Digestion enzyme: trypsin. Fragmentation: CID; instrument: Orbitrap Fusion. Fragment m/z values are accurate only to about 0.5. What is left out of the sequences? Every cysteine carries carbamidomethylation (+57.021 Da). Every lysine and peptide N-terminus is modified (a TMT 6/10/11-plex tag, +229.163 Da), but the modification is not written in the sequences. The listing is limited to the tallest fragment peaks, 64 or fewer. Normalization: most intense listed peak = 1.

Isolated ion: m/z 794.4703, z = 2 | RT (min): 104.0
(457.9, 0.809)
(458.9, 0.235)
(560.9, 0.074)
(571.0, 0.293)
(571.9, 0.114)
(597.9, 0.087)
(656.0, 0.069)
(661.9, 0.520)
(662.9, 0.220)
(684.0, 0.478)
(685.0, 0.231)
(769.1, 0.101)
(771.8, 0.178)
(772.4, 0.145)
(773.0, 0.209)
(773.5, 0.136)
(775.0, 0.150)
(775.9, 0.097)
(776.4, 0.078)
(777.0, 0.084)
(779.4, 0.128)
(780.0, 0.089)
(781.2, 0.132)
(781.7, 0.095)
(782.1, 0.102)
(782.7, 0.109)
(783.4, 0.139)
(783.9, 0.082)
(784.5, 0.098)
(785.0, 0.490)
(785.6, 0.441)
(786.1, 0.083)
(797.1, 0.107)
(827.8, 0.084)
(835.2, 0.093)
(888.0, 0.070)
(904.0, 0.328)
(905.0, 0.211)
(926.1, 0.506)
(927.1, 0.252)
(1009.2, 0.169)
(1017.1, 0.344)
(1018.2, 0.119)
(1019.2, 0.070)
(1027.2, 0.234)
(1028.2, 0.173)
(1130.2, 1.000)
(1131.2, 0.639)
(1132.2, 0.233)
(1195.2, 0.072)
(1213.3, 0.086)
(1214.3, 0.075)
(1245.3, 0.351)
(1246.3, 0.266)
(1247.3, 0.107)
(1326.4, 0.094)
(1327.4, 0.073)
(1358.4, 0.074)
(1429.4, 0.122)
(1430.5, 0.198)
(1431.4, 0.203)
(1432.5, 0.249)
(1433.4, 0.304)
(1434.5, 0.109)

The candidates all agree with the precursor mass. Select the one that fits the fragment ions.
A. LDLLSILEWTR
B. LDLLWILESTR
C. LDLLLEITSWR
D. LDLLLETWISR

D.

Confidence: 0.99
Annotated peaks: y4+ 560.9 | y5+ 661.9 | y7+ 904.0 | y8+ 1017.1 | y9+ 1130.2 | y10+ 1245.3 | b2+ 457.9 | b3+ 571.0 | b4+ 684.0 | b5+ 797.1 | b6+ 926.1 | b7+ 1027.2 | b8+ 1213.3 | b9+ 1326.4 | y6-H2O+ 773.0 | b7-H2O+ 1009.2 | b8-H2O+ 1195.2 | a4+ 656.0 | a5+ 769.1 | precursor-H2O++ 785.0 | b2+ M+1 458.9 | b3+ M+1 571.9 | y5+ M+1 662.9 | b4+ M+1 685.0 | y7+ M+1 905.0 | b6+ M+1 927.1 | y8+ M+1 1018.2 | b7+ M+1 1028.2 | y9+ M+1 1131.2 | b8+ M+1 1214.3 | y10+ M+1 1246.3 | b9+ M+1 1327.4